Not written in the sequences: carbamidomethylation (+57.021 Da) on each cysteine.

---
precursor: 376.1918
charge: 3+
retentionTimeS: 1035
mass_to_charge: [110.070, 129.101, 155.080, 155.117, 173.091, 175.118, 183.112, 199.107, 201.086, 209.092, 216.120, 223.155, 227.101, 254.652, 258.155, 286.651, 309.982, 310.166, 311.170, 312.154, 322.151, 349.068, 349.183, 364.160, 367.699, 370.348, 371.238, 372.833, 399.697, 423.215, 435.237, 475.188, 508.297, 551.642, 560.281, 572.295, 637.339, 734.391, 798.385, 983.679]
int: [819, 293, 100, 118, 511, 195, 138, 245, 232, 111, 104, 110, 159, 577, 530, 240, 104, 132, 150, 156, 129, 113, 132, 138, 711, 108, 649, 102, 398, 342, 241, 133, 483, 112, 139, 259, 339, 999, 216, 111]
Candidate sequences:
#1 KAEPEHIM(+15.99)R (confidence 99%)
Formula: C47H79N15O15S
Calculated mass: 1125.5601 Da
Bonds covered: 5 of 8
From protein: Cysteine--tRNA ligase (cysS, A5FHM5)
Organism: Flavobacterium johnsoniae
Precursor neutral mass: 1125.554 Da
Stretches of unproven order: K1-E3, P4-E5
Annotated peaks: imm. H = 110.070, y1 = 175.118, b2-NH3 = 183.112, y4-CH4SO++ = 254.652, y2-CH4SO = 258.155, y4++ = 286.651, b3-H2O = 311.170, b3-NH3 = 312.154, y2 = 322.151, internal PEH = 364.160, y6-CH4SO++ = 367.699, y3-CH4SO = 371.238, y6++ = 399.697, y3 = 435.237, y4-CH4SO = 508.297, y4 = 572.295, y5-CH4SO = 637.339, y6-CH4SO = 734.391, y6 = 798.385

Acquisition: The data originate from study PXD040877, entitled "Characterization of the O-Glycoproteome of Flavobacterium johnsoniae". Sample organism: Flavobacterium johnsoniae UW101. Enzyme used for proteolysis: trypsin. MS used: Orbitrap Fusion Lumos.